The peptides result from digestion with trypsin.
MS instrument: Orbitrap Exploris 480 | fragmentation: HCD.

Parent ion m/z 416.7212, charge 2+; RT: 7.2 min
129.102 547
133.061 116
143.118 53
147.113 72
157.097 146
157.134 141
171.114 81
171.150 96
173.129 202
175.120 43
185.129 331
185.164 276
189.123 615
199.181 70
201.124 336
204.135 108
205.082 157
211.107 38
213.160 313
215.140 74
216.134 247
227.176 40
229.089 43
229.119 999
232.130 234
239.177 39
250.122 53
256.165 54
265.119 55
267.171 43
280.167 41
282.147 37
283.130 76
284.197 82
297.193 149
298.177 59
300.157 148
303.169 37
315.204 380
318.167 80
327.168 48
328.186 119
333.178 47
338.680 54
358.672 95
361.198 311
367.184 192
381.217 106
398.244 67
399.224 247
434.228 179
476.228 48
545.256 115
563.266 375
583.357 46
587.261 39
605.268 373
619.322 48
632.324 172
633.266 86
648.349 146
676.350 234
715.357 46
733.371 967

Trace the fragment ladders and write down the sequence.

Precursor m/z 416.7212, charge 2+, neutral mass 831.428 Da.

y series from the C-terminal end, starting value H2O + H+ (19.018):
y1 147.113: +128.095 = K
y2 204.135: +57.022 = G
y3 333.178: +129.043 = E
y4 434.228: +101.050 = T
y5 563.266: +129.038 = E
y6 676.350: +113.084 = L/I
y7 733.371: +57.021 = G
Difference between MH+ and the last y ion: 99.06 = V

b ladder from the N-terminus, baseline proton = 1.007:
b? 157.097: +156.090 = a gap that may be R, or G + V (this step gives no order)
b? 399.224: +242.127 = a gap that may be E + L/I, or K + N (this step gives no order)

We match the spectrum to VGIETEGK, calculated mass 831.434 Da. Note that the steps do not separate L from I.

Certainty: fairly high, 90%
Fragment matches: y_1 at 147.113, y_2 at 204.135, y_3 at 333.178, y_4 at 434.228, y_5 at 563.266, y_6 at 676.350, y_6^2 at 338.680, y_7 at 733.371, b_2 at 157.097, b_4 at 399.224, y_5-H2O at 545.256, y_7-H2O at 715.357, y_7-NH3^2 at 358.672, b_4-H2O at 381.217, a_2 at 129.102, internal GIE-H2O at 282.147, internal GIE at 300.157